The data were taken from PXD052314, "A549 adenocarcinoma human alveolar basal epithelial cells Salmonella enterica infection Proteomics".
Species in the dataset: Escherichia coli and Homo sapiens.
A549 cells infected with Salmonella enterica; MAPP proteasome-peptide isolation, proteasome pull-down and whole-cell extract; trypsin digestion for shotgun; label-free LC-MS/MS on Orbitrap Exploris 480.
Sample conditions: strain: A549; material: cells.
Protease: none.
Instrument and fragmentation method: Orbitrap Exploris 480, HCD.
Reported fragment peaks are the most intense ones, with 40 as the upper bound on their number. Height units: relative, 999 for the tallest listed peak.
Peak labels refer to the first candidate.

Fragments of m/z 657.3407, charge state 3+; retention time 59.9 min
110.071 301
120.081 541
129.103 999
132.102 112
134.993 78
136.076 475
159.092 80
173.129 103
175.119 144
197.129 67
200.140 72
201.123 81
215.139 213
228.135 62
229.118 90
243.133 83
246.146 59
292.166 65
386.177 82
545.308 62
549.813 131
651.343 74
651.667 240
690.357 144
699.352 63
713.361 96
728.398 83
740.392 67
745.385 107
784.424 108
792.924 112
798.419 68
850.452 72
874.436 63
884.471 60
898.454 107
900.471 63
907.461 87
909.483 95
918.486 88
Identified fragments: [(175.119, "y1"), (386.177, "b3"), (545.308, "y5"), (651.343, "precursor-18^3+"), (651.667, "precursor-17^3+"), (699.352, "b6"), (713.361, "b12^2+"), (728.398, "y13^2+"), (745.385, "y7"), (792.924, "y14^2+"), (798.419, "b14^2+"), (874.436, "y8"), (898.454, "b16^2+"), (907.461, "y16^2+")]
Candidates:
1. RNDEALRQLEAELGAER: firm, 99%
Modifications: none; Calculated monoisotopic mass: 1968.9977 Da; Precursor mass error: +1.3 ppm; Share of listed intensity explained: 24%; Bonds covered: 9 of 16; Taxon: Homo sapiens